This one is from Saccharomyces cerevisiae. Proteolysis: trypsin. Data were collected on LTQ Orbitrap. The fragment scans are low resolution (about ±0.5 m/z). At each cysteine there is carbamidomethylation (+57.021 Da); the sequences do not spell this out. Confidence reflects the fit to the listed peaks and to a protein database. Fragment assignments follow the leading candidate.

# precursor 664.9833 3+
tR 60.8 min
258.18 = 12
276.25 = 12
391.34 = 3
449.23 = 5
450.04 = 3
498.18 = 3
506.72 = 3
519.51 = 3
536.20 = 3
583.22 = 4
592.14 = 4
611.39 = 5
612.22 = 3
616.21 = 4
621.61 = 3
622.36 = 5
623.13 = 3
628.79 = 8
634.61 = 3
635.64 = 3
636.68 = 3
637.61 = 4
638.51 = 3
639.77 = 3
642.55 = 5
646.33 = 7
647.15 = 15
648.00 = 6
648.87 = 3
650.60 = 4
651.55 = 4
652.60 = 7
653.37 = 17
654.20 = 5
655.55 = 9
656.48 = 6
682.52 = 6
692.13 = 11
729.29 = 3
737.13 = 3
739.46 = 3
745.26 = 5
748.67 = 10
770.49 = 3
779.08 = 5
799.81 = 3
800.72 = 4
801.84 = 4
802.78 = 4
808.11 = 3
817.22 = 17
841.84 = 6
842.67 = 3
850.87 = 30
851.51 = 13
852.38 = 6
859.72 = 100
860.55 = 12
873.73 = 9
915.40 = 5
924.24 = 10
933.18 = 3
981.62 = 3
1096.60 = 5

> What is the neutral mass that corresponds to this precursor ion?
It comes to 1991.928 Da, via (m/z − 1.00728) × 3.

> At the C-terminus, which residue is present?
K, lysine.

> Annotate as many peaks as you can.
y2 276.25; y3 391.34; y4 519.51; y12^2+ 692.13; y13^2+ 748.67; y14^2+ 817.22; y15^2+ 873.73; b5 611.39; b7 739.46; b9 981.62; b10 1096.60; b15^2+ 859.72; b16^2+ 924.24; y2-18 258.18; b15-18^2+ or b15-17^2+ 850.87

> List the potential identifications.
1) CSIHLAGLEDSQYKDEK [99%]

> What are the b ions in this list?
b5, b7, b9, b10, b15 and b16.

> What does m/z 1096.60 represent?
m/z 1096.60 corresponds to b10, i.e. the first 10 residues (CSIHLAGLED), charge 1+.

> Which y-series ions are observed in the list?
y2, y3, y4, y12, y13, y14 and y15.